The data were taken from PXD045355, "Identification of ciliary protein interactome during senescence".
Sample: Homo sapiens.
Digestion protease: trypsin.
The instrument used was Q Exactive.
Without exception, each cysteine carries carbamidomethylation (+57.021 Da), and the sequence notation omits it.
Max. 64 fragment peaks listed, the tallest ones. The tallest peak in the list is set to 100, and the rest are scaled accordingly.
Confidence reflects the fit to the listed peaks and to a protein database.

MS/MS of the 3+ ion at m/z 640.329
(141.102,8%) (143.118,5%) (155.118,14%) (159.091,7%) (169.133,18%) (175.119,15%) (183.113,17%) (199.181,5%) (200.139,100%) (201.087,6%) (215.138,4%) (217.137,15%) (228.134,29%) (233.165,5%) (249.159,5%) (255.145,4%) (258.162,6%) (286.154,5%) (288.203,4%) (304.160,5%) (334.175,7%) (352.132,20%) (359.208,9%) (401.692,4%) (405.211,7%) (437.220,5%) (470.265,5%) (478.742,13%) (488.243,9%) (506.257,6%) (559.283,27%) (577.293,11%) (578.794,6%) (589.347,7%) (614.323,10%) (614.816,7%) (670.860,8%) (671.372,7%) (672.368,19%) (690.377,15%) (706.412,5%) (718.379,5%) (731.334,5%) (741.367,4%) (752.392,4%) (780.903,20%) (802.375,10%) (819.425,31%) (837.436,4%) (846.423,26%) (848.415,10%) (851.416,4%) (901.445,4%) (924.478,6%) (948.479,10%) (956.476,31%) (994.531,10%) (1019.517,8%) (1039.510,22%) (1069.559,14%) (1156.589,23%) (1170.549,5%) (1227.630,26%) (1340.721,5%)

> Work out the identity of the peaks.
y1 = 175.12 | y2 = 304.16 | y3 = 405.21 | y4 = 506.26 | y5 = 577.29 | y6 = 690.38 | y7 = 819.43 | y8 = 956.48 | y8++ = 478.74 | y9 = 1069.56 | y10 = 1156.59 | y11 = 1227.63 | y11++ = 614.32 | y12 = 1340.72 | y12++ = 670.86 | y13++ = 752.39 | y14++ = 780.90 | y15++ = 846.42 | b2 = 228.13 | y2-H2O = 286.15 | y4-H2O = 488.24 | y5-H2O = 559.28 | y6-H2O = 672.37 | a2 = 200.14 | int. GYI = 334.18 | int. MGY = 352.13

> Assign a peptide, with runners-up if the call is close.
NIMGYIASLHELATTER 99%

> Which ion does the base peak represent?
m/z 200.139 is labelled a2, which refers to the first 2 residues (NI), charge 1+, minus CO.

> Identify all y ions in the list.
y1, y2, y3, y4, y5, y6, y7, y8, y9, y10, y11, y12, y13, y14 and y15.

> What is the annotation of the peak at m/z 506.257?
The identity of the m/z 506.257 peak is y4: the last 4 residues (TTER), charge 1+.

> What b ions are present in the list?
b2.